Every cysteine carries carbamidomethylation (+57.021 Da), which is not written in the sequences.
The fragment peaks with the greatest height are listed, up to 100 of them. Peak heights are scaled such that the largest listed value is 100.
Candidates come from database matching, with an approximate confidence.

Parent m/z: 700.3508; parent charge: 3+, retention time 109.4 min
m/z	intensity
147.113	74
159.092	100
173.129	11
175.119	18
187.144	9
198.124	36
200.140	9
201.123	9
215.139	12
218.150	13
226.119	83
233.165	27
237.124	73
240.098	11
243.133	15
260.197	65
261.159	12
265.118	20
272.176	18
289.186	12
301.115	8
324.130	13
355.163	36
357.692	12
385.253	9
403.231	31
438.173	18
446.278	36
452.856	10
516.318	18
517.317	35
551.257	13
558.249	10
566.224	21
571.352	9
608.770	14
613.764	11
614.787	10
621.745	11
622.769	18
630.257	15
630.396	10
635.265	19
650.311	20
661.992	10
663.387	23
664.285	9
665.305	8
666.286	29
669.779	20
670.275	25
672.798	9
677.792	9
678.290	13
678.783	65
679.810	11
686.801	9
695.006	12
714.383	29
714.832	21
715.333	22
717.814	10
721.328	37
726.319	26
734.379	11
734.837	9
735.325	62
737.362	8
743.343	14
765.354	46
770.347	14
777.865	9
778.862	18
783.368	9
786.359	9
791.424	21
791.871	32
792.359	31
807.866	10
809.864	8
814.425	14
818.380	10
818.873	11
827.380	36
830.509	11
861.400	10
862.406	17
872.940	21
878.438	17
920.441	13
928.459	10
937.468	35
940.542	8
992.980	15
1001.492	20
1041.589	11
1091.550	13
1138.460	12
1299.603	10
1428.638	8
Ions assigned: 147.113 -> y_1; 260.197 -> y_2; 446.278 -> y_3; 517.317 -> y_4; 630.396 -> y_5; 830.509 -> y_7; 734.379 -> y_13 2+; 791.424 -> y_14 2+; 872.940 -> y_15 2+; 937.468 -> y_16 2+; 1001.492 -> y_17 2+; 226.119 -> b_2; 355.163 -> b_3; 635.265 -> b_11 2+; 678.783 -> b_12 2+; 735.325 -> b_13 2+; 791.871 -> b_14 2+; 827.380 -> b_15 2+; 920.441 -> b_16 2+; 928.459 -> y_16-H2O 2+; 992.980 -> y_17-NH3 2+; 669.779 -> b_12-H2O 2+; 670.275 -> b_12-NH3 2+; 726.319 -> b_13-H2O 2+; 783.368 -> b_14-NH3 2+; 818.380 -> b_15-H2O 2+; 818.873 -> b_15-NH3 2+; 198.124 -> a_2; 173.129 -> SI-CO internal; 201.123 -> SI internal; 159.092 -> imm(W)
First choice: PQEYNGGRDHDSIIAWLK (very high)
Elemental formula: C93H139N27O29
Calculated monoisotopic mass: 2098.0232 Da
Intensity explained: 47%
Backbone bonds with an ion: 12 of 17
Protein match: Protein disulfide-isomerase 2 (pdi-2, Q17770)
Precursor neutral mass: 2098.031 Da
Order not shown by the fragments: G6-D11

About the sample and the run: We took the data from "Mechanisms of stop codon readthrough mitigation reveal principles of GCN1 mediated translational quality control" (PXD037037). Organisms in this study: Caenorhabditis elegans and Homo sapiens. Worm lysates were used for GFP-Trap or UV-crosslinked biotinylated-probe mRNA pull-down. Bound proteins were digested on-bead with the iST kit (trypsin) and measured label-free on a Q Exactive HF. Enzymatic digestion was performed using trypsin. These are HCD spectra acquired on Q Exactive HF.